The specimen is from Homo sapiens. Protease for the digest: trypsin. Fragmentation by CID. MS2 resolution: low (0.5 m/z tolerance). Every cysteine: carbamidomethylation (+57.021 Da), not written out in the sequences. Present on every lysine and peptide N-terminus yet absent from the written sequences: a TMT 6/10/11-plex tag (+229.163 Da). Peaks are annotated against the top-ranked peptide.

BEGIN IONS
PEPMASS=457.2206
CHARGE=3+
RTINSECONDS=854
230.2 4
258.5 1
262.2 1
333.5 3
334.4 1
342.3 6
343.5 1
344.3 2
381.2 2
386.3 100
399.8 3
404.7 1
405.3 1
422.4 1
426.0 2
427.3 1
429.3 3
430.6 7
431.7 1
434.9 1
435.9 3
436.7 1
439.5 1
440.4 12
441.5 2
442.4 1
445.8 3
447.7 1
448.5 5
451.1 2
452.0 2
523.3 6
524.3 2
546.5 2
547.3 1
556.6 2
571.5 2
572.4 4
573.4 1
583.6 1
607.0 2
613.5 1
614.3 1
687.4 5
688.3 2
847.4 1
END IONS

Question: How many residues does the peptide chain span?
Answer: Length: 9 residues.

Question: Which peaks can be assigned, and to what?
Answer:
y4: 523.3
y5++: 342.3
y6++: 399.8
b3: 572.4
b4: 687.4
b2-NH3: 440.4
a2: 429.3
b2-NH3 M+1: 441.5
y4 M+1: 524.3
b3 M+1: 573.4
b4 M+1: 688.3

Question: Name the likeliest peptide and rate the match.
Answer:
1. NIDDCPNHR	98%